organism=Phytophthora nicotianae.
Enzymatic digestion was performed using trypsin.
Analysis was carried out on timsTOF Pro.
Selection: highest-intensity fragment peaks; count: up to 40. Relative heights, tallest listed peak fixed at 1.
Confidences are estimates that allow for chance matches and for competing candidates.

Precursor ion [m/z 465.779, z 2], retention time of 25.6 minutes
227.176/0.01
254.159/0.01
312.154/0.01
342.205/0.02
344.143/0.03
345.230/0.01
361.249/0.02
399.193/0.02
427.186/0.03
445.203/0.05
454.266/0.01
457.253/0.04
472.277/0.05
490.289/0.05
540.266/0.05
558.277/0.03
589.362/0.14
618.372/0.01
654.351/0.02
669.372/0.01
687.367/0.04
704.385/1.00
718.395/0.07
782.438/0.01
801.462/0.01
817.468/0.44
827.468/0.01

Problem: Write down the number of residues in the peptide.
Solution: Peptide length = 8 residues.

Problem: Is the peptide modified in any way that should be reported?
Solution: The answer is no.

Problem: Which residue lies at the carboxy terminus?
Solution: Lysine (K)

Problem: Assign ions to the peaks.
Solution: y6 704.385, y7 817.468, y5 589.362, y4 490.289, y4-H2O 472.277, y6-NH3 687.367, b3 342.205, y3 361.249, b2 227.176

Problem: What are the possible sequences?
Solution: LLDVETLK (99%)

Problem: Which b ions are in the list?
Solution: b2 and b3.

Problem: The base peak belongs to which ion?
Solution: m/z 704.385 is identified as y6, representing the last 6 residues (DVETLK), charge 1+.

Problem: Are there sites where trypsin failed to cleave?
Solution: No, none.